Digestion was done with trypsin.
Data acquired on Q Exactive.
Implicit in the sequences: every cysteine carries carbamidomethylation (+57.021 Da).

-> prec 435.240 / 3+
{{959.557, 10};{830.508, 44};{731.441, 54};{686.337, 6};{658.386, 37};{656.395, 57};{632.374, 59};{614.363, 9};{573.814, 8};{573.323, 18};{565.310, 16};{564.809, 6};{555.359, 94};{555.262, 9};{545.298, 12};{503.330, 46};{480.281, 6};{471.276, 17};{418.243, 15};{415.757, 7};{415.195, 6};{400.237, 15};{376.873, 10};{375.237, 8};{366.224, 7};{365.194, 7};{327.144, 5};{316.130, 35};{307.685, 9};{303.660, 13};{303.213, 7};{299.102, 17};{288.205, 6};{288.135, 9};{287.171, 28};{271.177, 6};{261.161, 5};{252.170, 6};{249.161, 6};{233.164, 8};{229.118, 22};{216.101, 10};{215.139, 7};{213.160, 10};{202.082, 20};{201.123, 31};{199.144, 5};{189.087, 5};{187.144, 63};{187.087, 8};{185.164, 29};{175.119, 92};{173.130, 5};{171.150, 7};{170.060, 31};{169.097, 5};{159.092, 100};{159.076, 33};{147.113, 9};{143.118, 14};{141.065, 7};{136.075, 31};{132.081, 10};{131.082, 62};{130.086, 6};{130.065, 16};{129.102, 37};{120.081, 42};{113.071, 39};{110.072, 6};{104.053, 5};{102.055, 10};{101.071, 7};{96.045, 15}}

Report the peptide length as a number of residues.
Residue count: 11.

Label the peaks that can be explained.
| m/z | ion |
|---|---|
| 147.113 | y1 +K |
| 303.213 | y2 +R |
| 503.330 | y4 +TV |
| 252.170 | y4 2+ |
| 632.374 | y5 +E |
| 731.441 | y6 +V |
| 366.224 | y6 2+ |
| 830.508 | y7 +V |
| 415.757 | y7 2+ |
| 959.557 | y8 +E |
| 480.281 | y8 2+ |
| 573.323 | y9 2+ +W |
| 159.076 | b2 +GT |
| 129.102 | y1-H2O |
| 130.086 | y1-NH3 |
| 614.363 | y5-H2O |
| 307.685 | y5-H2O 2+ |
| 471.276 | y8-H2O 2+ |
| 564.809 | y9-NH3 2+ |
| 141.065 | b2-H2O |
| 327.144 | b3-H2O |
| 555.262 | b5-H2O |
| 131.082 | a2 |
| 415.195 | int. WEV |
| 102.055 | Imm-E |
| 159.092 | Imm-W |

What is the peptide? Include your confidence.
GTWEVVETVRK
Confidence: 99%

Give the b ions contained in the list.
b2.

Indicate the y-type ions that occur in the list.
y1, y2, y4, y5, y6, y7, y8 and y9.

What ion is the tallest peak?
The ion observed at m/z 159.092 is Imm-W. It represents the immonium ion of tryptophan.